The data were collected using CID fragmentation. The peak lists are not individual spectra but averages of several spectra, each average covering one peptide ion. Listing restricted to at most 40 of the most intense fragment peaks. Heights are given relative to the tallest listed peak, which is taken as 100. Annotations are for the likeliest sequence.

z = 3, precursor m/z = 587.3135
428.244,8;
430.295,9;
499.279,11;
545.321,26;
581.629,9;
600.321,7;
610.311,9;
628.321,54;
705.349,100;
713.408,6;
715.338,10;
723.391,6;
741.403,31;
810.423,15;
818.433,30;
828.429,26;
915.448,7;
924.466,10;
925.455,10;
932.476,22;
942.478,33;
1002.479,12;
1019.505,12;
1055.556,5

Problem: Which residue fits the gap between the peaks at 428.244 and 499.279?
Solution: The spacing of 71.035 matches alanine (A), whose residue mass is 71.037.

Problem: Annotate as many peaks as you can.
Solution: 428.24 b4, 430.30 y4, 499.28 b5, 545.32 y5, 581.63 precursor-NH3+++, 600.32 a6, 610.31 b6-H2O, 628.32 b6, 705.35 y6, 713.41 a7, 723.39 b7-H2O, 741.40 b7, 810.42 b8-H2O, 818.43 y7, 828.43 b8, 915.45 y8-NH3, 924.47 b9-H2O, 925.46 b9-NH3, 932.48 y8, 942.48 b9, 1002.48 y9-NH3, 1019.51 y9, 1055.56 b10

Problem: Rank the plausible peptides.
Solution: GKIEAELSNIC[Carbamidomethyl]DGILK (0.99)

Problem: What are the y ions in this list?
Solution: y4, y5, y6, y7, y8 and y9.

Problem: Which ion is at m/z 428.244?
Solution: The peak at m/z 428.244 is b4: the first 4 residues (GKIE), charge 1+.

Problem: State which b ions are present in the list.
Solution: b4, b5, b6, b7, b8, b9 and b10.

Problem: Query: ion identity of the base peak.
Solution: The peak at m/z 705.349 belongs to y6, i.e. the last 6 residues (CDGILK), charge 1+.